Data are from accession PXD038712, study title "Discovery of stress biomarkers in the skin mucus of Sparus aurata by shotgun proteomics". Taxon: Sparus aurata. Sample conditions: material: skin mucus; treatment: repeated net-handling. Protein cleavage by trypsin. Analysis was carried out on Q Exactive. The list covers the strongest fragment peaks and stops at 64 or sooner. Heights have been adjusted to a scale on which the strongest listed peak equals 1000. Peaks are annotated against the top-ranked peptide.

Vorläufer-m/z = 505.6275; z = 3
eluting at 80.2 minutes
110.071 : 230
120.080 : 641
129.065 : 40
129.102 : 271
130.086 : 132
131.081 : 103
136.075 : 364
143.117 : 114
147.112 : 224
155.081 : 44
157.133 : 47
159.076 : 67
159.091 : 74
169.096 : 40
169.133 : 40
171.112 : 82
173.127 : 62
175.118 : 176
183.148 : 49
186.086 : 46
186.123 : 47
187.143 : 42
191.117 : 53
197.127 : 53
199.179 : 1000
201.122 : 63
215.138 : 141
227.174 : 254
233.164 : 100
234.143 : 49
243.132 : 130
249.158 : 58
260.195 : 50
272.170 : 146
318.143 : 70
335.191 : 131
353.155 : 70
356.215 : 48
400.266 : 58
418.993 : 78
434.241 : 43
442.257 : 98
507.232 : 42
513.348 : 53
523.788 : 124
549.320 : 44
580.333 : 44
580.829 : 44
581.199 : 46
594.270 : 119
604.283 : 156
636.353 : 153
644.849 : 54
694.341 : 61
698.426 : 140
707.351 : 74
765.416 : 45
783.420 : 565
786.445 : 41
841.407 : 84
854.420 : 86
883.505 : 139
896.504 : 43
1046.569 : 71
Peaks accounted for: 175.118 -> y1, 272.170 -> y2, 400.266 -> y3, 513.348 -> y4, 698.426 -> y6, 883.505 -> y8, 442.257 -> y8++, 1046.569 -> y9, 523.788 -> y9++, 580.333 -> y10++, 644.849 -> y11++, 227.174 -> b2, 356.215 -> b3, 199.179 -> a2, 136.075 -> immonium Y
Call: LLELYGQGQIKPR, confident, 99%
PTMs: none; Chemical formula: C69H115N19O19; Theoretical neutral mass: 1513.8617 Da; Share of listed intensity explained: 35%; Neutral mass: 1513.861 Da
Likely also present: LIFSTITSK, charge 2, m/z 505.30; its peaks: 147.112 -> y1, 234.143 -> y2, 335.191 -> y3, 549.320 -> y5, 636.353 -> y6, 783.420 -> y7, 896.504 -> y8